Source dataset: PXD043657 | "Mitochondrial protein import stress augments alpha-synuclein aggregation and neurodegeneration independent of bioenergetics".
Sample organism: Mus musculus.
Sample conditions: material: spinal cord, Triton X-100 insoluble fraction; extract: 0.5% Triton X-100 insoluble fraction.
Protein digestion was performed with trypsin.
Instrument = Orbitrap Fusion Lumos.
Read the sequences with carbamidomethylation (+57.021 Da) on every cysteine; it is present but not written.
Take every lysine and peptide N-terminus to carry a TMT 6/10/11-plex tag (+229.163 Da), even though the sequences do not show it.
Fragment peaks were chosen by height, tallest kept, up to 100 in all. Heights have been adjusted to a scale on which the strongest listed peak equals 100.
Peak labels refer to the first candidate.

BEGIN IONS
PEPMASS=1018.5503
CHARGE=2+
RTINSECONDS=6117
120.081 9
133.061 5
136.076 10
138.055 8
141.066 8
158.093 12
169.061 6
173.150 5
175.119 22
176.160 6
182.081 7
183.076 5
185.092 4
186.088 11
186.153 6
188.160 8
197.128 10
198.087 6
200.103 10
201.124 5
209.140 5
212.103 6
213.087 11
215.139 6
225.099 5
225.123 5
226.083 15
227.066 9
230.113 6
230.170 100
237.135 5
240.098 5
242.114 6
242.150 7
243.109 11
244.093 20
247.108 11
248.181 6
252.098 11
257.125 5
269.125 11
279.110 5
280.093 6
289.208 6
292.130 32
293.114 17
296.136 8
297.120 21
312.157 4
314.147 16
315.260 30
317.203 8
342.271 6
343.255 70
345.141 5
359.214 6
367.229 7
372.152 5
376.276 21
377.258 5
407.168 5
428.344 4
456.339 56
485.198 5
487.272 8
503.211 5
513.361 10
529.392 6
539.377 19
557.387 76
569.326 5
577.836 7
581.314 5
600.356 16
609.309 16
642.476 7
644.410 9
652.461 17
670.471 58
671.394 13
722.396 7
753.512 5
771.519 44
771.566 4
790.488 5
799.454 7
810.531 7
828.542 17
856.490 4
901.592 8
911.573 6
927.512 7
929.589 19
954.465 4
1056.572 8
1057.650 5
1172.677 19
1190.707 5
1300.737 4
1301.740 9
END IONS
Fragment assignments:
136.076,immonium Y
182.081,y(1)+
230.170,intact tag
292.130,y(2)-H2O+
293.114,y(2)-NH3+
314.147,QNA internal
315.260,a(1)+
343.255,b(1)+
345.141,TQD internal
372.152,QDQ internal
428.344,a(2)+
456.339,b(2)+
529.392,a(3)+
539.377,b(3)-H2O+
557.387,b(3)+
642.476,a(4)+
652.461,b(4)-H2O+
670.471,b(4)+
753.512,b(5)-H2O+
771.519,b(5)+
810.531,b(6)-H2O+
828.542,b(6)+
901.592,a(7)+
911.573,b(7)-H2O+
929.589,b(7)+
1057.650,b(8)+
1172.677,b(9)+
1300.737,b(10)+
Sequence: IITITGTQDQIQNAQY, very high
Calculated mass: 2035.0789 Da; Share of listed intensity explained: 54%; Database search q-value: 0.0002; Cleavage: one end was not made by the enzyme; Residues the ladder does not order: I11-Q15